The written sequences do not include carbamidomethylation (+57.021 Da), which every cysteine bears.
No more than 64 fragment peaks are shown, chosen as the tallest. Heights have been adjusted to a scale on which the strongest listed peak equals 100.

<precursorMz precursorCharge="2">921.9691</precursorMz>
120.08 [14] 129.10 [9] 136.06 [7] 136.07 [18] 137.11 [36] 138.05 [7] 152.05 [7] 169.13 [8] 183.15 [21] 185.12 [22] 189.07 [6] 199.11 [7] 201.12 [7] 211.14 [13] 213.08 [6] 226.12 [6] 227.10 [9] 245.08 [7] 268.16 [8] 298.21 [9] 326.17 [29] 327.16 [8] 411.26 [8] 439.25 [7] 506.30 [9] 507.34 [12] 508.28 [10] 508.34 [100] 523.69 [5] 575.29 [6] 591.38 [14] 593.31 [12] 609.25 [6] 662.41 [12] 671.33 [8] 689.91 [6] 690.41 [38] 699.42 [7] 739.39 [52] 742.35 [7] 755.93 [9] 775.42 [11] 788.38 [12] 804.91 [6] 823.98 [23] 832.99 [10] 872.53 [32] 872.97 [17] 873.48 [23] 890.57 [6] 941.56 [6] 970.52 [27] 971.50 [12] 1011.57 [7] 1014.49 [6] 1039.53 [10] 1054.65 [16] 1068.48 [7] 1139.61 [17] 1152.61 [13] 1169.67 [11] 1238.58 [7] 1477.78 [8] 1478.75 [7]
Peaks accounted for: 508.34 y(4) | 739.39 y(13)-98(2+) | 872.53 y(8)-98 | 326.17 int. PLD | 970.52 y(8) | 873.48 y(7) | 185.12 y(1) | 183.15 int. PL-28 | 872.97 prec-98(2+) | 591.38 y(5)-98 | 211.14 int. PL | 1152.61 y(10)-98 | 662.41 y(6)-98 | 593.31 b(5) | 788.38 y(13)(2+) | 775.42 b(7)-98 | 1039.53 y(9)-98 | 298.21 y(2) | 268.16 b(2) | 1477.78 y(13)-98 | 671.33 y(5)-18 | 327.16 int. PLD+i | 1478.75 y(12) | 742.35 y(6)-18 | 439.25 int. PLDL | 804.91 y(14)-98(2+) | 575.29 b(5)-18
Shortlist:
  K[Label:13C(6)15N(2)]MPLDLS[Phospho]PLAT[Phospho]PIIR[Label:13C(6)15N(4)] (99%)
Chemical formula: C64[13C]12H135N13[15N]6O26P2S
Mass error: -0.5 ppm
Explained intensity: 56%
Cleavages seen: 8 of 14
From protein: Cyclic AMP-dependent transcription factor ATF-2 (ATF2, P15336)
Location: 106-120
Neutral mass: 1841.924 Da

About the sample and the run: Sample source (organism): Homo sapiens. MS instrument: Orbitrap Fusion.